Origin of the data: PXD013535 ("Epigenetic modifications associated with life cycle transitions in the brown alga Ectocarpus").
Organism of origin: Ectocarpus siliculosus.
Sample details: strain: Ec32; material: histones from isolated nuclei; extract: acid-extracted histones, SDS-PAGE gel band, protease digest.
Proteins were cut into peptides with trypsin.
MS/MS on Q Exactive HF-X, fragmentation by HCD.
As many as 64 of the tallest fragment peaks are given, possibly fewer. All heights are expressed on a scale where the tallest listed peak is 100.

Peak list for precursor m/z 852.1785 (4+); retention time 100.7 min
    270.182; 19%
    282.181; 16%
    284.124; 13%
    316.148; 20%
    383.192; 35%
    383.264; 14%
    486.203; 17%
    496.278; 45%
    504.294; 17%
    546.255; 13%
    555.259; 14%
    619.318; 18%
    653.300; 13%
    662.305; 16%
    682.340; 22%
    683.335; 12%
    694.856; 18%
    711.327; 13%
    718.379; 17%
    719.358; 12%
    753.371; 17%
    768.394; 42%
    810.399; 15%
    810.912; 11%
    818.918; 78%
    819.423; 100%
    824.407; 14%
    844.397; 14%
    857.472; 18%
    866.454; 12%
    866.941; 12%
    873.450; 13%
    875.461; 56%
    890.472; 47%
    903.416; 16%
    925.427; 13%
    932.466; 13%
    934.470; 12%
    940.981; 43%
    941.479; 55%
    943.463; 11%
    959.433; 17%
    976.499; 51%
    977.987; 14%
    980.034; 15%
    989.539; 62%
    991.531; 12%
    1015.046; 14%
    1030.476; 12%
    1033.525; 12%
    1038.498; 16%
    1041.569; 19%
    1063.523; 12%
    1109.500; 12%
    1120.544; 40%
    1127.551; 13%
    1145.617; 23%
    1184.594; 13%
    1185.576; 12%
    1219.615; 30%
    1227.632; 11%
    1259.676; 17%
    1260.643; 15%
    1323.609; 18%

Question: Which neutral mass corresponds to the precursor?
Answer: Neutral mass: 3404.685 Da; formula: (m/z − 1.00728) × 4.

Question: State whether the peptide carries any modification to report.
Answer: Modifications to report: none.

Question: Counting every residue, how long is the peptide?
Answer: 33 amino acid residues.

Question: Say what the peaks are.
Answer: 504.294 = y4, 619.318 = y5, 718.379 = y6, 819.423 = y7, 890.472 = y8, 989.539 = y9, 1145.617 = y11, 1259.676 = y12, 694.856 = y13^2, 768.394 = y14^2, 818.918 = y15^2, 875.461 = y16^2, 940.981 = y17^2, 976.499 = y18^2, 1184.594 = y22^2, 383.192 = b4, 496.278 = b5, 682.340 = b7, 753.371 = b8, 810.399 = b9, 925.427 = b10, 1038.498 = b11, 873.450 = y8-NH3, 866.454 = y16-H2O^2, 866.941 = y16-NH3^2, 932.466 = y17-NH3^2, 1323.609 = b14-H2O, 270.182 = int. VVA, 282.181 = int. PAI, 284.124 = int. DPA, 316.148 = int. TVD, 941.479 = y17^2+i

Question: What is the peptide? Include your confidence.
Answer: VDPAIGEAGDIDTSLAMLTFENGVVATVDNSRK
Confidence: 99%

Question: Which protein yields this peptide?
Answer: Inositol 2-dehydrogenase (Esi_0022_0162, D8LIK6), residues 202 to 234.